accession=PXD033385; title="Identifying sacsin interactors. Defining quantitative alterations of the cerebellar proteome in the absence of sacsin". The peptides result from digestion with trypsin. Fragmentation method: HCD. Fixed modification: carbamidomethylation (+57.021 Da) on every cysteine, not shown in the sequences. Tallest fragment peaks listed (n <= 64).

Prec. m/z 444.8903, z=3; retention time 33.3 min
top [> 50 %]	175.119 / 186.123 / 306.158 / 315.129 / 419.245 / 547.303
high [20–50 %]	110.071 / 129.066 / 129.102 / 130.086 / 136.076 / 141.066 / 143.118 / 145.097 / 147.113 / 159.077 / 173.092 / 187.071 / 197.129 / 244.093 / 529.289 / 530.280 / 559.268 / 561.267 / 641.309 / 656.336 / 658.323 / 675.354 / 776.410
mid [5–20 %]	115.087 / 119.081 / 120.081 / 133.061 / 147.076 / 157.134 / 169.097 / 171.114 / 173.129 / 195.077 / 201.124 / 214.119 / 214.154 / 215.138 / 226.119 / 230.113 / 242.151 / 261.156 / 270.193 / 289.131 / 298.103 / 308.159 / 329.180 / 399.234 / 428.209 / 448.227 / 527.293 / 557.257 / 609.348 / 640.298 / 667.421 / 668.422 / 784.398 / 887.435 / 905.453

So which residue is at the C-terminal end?
R, arginine.

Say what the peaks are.
547.303 -> y4 | 175.119 -> y1 | 419.245 -> y3 | 306.158 -> y2 | 315.129 -> b3 | 658.323 -> y5-NH3 | 187.071 -> b2 | 675.354 -> y5 | 530.280 -> y4-NH3 | 244.093 -> int(DQ) | 159.077 -> a2 | 529.289 -> y4-H2O | 776.410 -> y6 | 289.131 -> y2-NH3 | 214.154 -> int(QI-CO) | 905.453 -> y7 | 242.151 -> int(QI) | 428.209 -> b4 | 557.257 -> b5 | 887.435 -> y7-H2O | 640.298 -> b6-H2O | 230.113 -> int(TQ) | 298.103 -> b3-NH3

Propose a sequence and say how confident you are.
1. ADQIETQQLMR	99%

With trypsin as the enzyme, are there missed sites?
It has none.

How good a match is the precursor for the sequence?
Theoretical m/z 444.8907; mass error -1.0 ppm.